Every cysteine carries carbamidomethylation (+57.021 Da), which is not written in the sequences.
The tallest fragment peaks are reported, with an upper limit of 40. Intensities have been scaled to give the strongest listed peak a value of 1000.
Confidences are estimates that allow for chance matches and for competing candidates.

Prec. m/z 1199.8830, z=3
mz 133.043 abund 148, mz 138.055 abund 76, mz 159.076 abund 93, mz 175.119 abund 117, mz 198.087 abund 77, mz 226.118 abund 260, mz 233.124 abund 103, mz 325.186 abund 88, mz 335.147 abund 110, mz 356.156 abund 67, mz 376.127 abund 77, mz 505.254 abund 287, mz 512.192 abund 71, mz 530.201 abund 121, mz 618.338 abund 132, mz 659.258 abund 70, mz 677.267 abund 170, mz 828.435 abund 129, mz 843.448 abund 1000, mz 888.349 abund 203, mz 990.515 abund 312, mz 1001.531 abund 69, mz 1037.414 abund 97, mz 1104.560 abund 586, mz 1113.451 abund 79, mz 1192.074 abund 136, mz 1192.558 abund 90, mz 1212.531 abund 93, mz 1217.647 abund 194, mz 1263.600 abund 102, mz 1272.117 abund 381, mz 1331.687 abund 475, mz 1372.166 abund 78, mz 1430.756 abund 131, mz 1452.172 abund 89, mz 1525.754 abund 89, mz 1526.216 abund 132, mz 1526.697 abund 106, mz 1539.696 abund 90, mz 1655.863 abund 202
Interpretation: SAGCATFCSLPNDKEGSCPQVNINFPQLGLCR 0.99
Modified residues: only the fixed ones | Formula: C150H237N45O50S4 | Precursor mass error: +0.1 ppm | Taxon: Homo sapiens | Stretches of unproven order: S1-A2, G3-C4, A5-F7, S9-L10, P11-C18, P19-Q20, P26-Q27, G29-L30
Fragment annotation: 175.119 (y_1 +R); 335.147 (y_2 +C); 505.254 (y_4 +GL); 618.338 (y_5 +L); 843.448 (y_7 +PQ); 990.515 (y_8 +F); 1104.560 (y_9 +N); 1217.647 (y_10 +I); 1331.687 (y_11 +N); 1430.756 (y_12 +V); 1655.863 (y_14 +PQ); 828.435 (y_14^2); 1272.117 (y_22^2); 1372.166 (y_24^2 +SL); 1452.172 (y_25^2 +C); 159.076 (b_2 +SA); 376.127 (b_4 +GC); 1263.600 (y_22-17^2); 198.087 (b_3-18); 530.201 (b_6-18); 677.267 (b_7-18); 1037.414 (b_10-18); 226.118 (int(PQ)); 325.186 (int(LPN)); 133.043 (immonium C(cam))

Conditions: This sample is of Homo sapiens origin. Sample conditions: material: urine; clinical group: healthy; extract: protein fraction (ultrafiltration retentate, digested); fraction: fraction 6; method: LC-MS/MS, Q Exactive. Tandem mass spectra were obtained by HCD.